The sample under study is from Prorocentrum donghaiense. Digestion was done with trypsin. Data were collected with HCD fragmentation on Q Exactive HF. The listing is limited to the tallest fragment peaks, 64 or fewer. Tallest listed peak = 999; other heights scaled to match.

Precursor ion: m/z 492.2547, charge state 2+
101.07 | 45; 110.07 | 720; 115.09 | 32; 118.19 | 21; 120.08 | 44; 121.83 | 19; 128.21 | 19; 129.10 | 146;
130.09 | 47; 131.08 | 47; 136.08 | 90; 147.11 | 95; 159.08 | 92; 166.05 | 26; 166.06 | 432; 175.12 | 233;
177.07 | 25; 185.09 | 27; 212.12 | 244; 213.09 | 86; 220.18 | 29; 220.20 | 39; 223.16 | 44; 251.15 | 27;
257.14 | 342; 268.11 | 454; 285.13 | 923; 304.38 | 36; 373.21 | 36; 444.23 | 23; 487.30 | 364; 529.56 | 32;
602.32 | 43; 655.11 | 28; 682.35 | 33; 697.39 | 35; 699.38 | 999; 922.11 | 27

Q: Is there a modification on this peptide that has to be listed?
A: No reportable modification.

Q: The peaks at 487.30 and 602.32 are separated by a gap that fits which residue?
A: Observed difference: 115.02. Matching residue: aspartate (D). Residue mass: 115.03.

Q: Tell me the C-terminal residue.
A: That is arginine (R).

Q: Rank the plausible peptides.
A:
1) FHPDIAQR (very likely, 95%)

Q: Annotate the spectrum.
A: Imm-Q 101.07, Imm-H 110.07, Imm-F 120.08, y1 175.12, int. PD-CO 185.09, int. PD 213.09, a2 257.14, b2 285.13, y4 487.30, y5 602.32, y6-NH3 682.35, y6 699.38

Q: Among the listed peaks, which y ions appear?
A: y1, y4, y5 and y6.

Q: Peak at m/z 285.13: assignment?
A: The ion b2 gives the peak at m/z 285.13; it corresponds to the first 2 residues (FH), charge 1+.

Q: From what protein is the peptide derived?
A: Mitogen-activated protein kinase (PCOR1329_LOCUS51119, A0ABN9USA2, Prorocentrum cordatum), residues 351 to 358.

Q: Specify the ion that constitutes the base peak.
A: Assignment for m/z 699.38: y6, i.e. the last 6 residues (PDIAQR), charge 1+.